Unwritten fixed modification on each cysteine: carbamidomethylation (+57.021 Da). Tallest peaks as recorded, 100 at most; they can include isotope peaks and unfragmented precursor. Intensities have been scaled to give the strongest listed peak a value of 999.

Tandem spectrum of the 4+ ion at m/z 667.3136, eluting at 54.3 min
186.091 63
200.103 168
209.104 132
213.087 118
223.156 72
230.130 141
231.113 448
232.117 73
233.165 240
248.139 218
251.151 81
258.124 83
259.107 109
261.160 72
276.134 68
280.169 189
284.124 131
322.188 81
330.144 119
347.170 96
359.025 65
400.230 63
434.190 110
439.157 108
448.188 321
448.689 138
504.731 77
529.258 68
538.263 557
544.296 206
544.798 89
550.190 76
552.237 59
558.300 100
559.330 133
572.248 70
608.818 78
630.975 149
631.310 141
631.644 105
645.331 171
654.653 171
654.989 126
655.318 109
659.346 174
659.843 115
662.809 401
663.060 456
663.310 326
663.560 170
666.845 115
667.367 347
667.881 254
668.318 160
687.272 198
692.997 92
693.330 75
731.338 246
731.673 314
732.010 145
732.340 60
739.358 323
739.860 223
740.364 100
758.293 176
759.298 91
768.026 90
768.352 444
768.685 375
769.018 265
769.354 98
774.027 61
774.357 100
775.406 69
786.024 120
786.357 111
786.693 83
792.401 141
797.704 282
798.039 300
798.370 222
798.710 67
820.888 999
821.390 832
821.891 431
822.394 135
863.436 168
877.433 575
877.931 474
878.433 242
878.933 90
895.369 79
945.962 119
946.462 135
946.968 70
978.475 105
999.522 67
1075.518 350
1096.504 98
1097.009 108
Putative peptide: QFAQDDAHIYCTEAQITDEVRR (confidence 99%)
Mods: only the fixed ones
Calculated monoisotopic mass: 2665.2191 Da
Error: +2.3 ppm
Backbone bonds with an ion: 14 of 21
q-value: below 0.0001
Species: Myxococcus xanthus
Residues whose order the peaks leave open: Q1-F2, A14-I16, T17-D18, E19-R22
Peak labels:
m/z 820.888: y13(2+)
m/z 821.390: y13(2+) iso1
m/z 877.433: y14(2+)
m/z 877.931: y14(2+) iso1
m/z 663.060: p-NH3(4+)
m/z 821.891: y13(2+) iso2
m/z 662.809: p-H2O(4+)
m/z 663.310: p-NH3(4+) iso1
m/z 739.358: y12(2+)
m/z 448.188: b8-H2O(2+)
m/z 731.673: y18(3+) iso1
m/z 798.039: y20(3+) iso1
m/z 797.704: y20(3+)
m/z 731.338: y18(3+)
m/z 878.433: y14(2+) iso2
m/z 739.860: y12(2+) iso1
m/z 798.370: y20(3+) iso2
m/z 248.139: a2
m/z 544.296: y9(2+)
m/z 687.272: b6-H2O
m/z 280.169: y4(2+)
m/z 659.346: y11(2+)
m/z 654.653: y16(3+)
m/z 663.560: p-NH3(4+) iso2
m/z 200.103: internal AQ
m/z 630.975: y15(3+)
m/z 732.010: y18(3+) iso2
m/z 631.310: y15(3+) iso1
m/z 448.689: b8-H2O(2+) iso1
m/z 946.462: y15(2+) iso1
m/z 822.394: y13(2+) iso3
m/z 559.330: y4
m/z 209.104: internal AH
m/z 654.989: y16(3+) iso1
m/z 945.962: y15(2+)
m/z 330.144: b3-NH3
m/z 659.843: y11(2+) iso1
m/z 259.107: b2-NH3
m/z 655.318: y16(3+) iso2
m/z 439.157: internal DDAH
m/z 1097.009: y18(2+) iso1
m/z 631.644: y15(3+) iso2
m/z 740.364: y12(2+) iso2
m/z 774.357: y19(3+) iso1
m/z 1096.504: y18(2+)
m/z 347.170: b3
m/z 692.997: y17(3+)
m/z 878.933: y14(2+) iso3
m/z 544.798: y9(2+) iso1
m/z 258.124: b2-H2O
m/z 251.151: internal HI
m/z 322.188: internal AHI
m/z 895.369: b8-H2O
m/z 608.818: y10(2+)
m/z 504.731: b9-H2O(2+)
m/z 693.330: y17(3+) iso1
m/z 223.156: internal HI-CO
m/z 946.968: y15(2+) iso2
m/z 572.248: b5-H2O
m/z 775.406: y6
m/z 276.134: b2
m/z 798.710: y20(3+) iso3
m/z 999.522: y8-NH3
m/z 774.027: y19(3+)
m/z 732.340: y18(3+) iso3

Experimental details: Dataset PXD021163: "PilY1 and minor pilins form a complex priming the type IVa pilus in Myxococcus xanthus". Sample source (organism): Myxococcus xanthus DK 1622. Conditions of this sample: strain: DK1622 derivative. The digesting enzyme was trypsin. Measured on Q Exactive.